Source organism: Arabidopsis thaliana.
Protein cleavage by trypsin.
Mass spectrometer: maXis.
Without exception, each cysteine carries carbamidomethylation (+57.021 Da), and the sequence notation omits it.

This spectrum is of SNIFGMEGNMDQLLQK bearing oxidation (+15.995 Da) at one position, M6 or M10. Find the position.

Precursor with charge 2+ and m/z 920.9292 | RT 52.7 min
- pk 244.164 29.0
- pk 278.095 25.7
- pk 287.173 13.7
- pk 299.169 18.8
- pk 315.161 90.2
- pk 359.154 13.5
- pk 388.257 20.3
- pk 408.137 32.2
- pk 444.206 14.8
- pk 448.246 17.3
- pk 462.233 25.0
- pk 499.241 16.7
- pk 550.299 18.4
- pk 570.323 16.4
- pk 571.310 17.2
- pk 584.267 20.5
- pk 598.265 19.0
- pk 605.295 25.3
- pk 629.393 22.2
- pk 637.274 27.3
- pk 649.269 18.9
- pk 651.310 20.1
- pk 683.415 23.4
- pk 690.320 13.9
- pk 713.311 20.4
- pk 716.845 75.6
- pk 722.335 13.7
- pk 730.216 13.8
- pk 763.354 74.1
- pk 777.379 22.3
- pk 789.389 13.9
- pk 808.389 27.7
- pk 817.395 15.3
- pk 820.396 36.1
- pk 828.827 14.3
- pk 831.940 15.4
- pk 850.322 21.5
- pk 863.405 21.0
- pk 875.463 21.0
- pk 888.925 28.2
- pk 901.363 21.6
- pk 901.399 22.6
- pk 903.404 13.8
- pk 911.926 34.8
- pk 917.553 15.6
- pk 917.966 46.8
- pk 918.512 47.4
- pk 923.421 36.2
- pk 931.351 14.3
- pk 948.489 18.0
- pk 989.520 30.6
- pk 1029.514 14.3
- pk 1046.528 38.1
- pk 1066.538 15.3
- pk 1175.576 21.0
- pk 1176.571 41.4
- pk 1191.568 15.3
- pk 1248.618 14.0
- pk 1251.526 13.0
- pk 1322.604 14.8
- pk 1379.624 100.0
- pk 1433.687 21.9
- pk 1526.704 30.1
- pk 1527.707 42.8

Supporting ion data: y7 at 875.463, y8 at 989.520 and y9 at 1046.528. Fit: M6, not M10. The site turns out to be M6: SNIFGM[+15.9949]EGNMDQLLQK.

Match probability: 99%
Annotation:
| m/z | ion |
|---|---|
| 388.257 | y3 |
| 629.393 | y5 |
| 875.463 | y7 |
| 989.520 | y8 |
| 1046.528 | y9 |
| 1175.576 | y10 |
| 1322.604 | y11 |
| 1379.624 | y12 |
| 690.320 | y12²⁺ |
| 1526.704 | y13 |
| 820.396 | y14²⁺ |
| 315.161 | b3 |
| 462.233 | b4 |
| 1029.514 | y9-NH3 |
| 649.269 | b6-NH3 |
| 287.173 | a3 |
| 888.925 | precursor-CH4SO²⁺ |
| 911.926 | precursor-H2O²⁺ |
| 1527.707 | y13 M+1 |